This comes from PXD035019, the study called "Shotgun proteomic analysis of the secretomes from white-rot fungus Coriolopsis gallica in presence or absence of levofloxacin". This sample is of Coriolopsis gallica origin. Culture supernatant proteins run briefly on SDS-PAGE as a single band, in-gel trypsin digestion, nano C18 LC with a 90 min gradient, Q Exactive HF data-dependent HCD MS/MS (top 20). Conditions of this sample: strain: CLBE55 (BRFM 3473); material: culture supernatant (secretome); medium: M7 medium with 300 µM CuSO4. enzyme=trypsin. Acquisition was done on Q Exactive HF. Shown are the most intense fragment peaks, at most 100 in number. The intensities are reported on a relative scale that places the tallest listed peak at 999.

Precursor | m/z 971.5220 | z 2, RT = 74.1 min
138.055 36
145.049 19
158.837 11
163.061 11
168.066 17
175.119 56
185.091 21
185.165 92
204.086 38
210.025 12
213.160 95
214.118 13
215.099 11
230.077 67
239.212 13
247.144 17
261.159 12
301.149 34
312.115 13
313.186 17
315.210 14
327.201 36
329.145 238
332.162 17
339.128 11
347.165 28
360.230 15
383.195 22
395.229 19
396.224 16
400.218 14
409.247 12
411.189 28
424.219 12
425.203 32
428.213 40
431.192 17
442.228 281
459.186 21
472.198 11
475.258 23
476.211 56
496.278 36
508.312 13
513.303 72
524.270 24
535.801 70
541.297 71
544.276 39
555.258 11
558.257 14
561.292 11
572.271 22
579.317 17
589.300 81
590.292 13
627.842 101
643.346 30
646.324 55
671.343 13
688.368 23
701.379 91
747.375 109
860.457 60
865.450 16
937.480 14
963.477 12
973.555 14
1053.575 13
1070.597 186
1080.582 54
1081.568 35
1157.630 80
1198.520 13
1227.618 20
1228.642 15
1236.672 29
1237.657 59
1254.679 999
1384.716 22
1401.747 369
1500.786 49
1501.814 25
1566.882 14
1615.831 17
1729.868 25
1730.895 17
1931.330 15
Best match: LVNDVFPSPLITGNKGDR 0.99
Formula: C86H140N24O27; Mass error: -1.3 ppm; Share of listed intensity explained: 83%; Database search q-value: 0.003; Stretches of unproven order: L1-V2, G16-D17
Peak labels: 175.119 y1, 185.091 PS internal, 185.165 a2, 213.160 b2, 214.118 VN internal, 215.099 DV internal, 230.077 ND internal, 247.144 VF internal, 301.149 KGD internal, 327.201 b3, 329.145 VND internal, 332.162 FPS internal, 347.165 y3, 395.229 PSPL internal, 424.219 b4-H2O, 425.203 b4-NH3, 428.213 VNDV internal, 442.228 b4, 475.258 y4, 476.211 NDVF internal, 508.312 PSPLI internal, 513.303 a5, 524.270 b5-NH3, 535.801 y10(2+), 541.297 b5, 572.271 y5-NH3, 579.317 y11(2+), 589.300 y5, 627.842 y12(2+), 646.324 y6, 671.343 b6-NH3, 688.368 b6, 701.379 y13(2+), 747.375 y7, 860.457 y8, 865.450 y16(2+), 973.555 y9, 1053.575 y10-NH3, 1070.597 y10, 1157.630 y11, 1236.672 y12-H2O, 1237.657 y12-NH3, 1254.679 y12, 1384.716 y13-NH3, 1401.747 y13, 1615.831 y15, 1729.868 y16, 1730.895 y16+i